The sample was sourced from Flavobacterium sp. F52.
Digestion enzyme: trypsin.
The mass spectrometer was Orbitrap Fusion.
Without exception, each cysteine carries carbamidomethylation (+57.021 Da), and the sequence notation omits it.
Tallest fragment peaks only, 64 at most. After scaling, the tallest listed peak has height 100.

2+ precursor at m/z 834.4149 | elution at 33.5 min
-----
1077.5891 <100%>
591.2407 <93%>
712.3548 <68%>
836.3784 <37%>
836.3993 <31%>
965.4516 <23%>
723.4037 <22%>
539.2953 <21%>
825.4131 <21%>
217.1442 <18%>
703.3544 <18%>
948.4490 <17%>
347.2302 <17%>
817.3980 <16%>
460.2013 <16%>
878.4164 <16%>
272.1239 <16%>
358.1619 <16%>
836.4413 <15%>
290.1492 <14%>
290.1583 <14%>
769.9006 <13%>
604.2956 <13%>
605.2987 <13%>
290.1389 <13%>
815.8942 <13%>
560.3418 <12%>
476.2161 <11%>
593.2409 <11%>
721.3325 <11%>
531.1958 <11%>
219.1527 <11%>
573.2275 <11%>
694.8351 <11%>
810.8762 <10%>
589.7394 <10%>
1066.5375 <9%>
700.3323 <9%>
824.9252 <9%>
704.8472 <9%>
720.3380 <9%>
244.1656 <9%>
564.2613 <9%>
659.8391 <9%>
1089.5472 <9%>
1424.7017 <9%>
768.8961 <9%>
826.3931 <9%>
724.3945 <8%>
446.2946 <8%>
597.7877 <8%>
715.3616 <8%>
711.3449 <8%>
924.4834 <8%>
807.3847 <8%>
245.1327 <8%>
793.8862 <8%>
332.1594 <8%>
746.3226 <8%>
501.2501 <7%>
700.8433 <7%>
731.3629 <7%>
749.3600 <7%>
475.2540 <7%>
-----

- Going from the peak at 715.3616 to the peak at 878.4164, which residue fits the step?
  Spacing 163.0548 -> tyrosine (Y), residue mass 163.0633.

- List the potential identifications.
  VFVEEVSYIDNEPK - good

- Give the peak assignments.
  a2	219.1527
y2	244.1656
b4	475.2540
b5	604.2956
b6	703.3544
y12++	711.3449
y6	715.3616
prec-H2O++	825.4131
y7	878.4164
y8-NH3	948.4490
y8	965.4516
b9	1066.5375

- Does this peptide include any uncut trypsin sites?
  There are none.

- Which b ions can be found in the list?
  b4, b5, b6 and b9.

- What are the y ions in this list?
  y2, y6, y7, y8 and y12.

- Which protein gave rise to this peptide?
  23S rRNA pseudouridine2605 synthase (rluF_1, A0AAC9CY90, Flavobacterium anhuiense), residues 228 to 241; the same sequence is also encoded elsewhere (other genes: 1).